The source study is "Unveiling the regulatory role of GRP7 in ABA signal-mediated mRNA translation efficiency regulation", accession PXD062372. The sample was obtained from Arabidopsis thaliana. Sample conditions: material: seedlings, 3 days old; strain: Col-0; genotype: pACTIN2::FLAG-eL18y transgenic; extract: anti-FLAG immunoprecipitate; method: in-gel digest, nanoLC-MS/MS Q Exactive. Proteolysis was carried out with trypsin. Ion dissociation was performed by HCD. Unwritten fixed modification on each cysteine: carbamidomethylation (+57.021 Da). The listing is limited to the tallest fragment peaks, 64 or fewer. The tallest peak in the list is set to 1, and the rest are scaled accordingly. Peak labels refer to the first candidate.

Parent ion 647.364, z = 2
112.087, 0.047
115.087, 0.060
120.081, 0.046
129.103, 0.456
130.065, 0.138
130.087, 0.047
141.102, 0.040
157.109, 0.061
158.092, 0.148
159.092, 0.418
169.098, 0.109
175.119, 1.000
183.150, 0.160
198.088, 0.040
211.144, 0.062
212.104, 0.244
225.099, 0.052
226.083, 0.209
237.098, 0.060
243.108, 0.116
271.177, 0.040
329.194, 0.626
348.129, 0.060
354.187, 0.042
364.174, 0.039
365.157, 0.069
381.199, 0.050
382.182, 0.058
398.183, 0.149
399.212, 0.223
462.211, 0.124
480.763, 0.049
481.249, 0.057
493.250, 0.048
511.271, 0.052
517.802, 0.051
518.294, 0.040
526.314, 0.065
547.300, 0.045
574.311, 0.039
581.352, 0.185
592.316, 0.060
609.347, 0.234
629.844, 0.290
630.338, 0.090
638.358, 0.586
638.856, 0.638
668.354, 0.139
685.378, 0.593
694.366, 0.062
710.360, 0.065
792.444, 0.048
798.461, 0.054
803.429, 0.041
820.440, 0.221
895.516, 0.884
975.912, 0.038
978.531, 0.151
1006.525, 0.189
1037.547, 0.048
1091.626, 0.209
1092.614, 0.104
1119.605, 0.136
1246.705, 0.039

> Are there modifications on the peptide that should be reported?
Nope.

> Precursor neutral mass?
1292.713 Da, obtained as 2 × (m/z − 1.00728).

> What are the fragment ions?
ion	m/z
y1	175.119
y7	895.516
p-NH3++	638.856
y5	685.378
p-H2O++	638.358
Imm-W	159.092
PN internal	212.104
b5	609.347
b3	399.212
b7	820.440
b2-NH3	226.083
b8	1006.525
a5	581.352
PI-CO internal	183.150
a8	978.531
PNW internal	398.183
y1-NH3	158.092
y5-NH3	668.354
b9	1119.605
b2	243.108
y8++	526.314
PI internal	211.144
y1-H2O	157.109
b5-NH3	592.316
b3-NH3	382.182
y6	798.461
IPNW internal	511.271
b2-H2O	225.099
y8-NH3++	517.802
b3-H2O	381.199
a7	792.444
Imm-R-NH3	112.087
y2-NH3	271.177

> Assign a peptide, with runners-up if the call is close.
- QNRPIPNWIR (confidence 99%)

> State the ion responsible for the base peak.
The identity of the m/z 175.119 peak is y1: the last residue (R), charge 1+.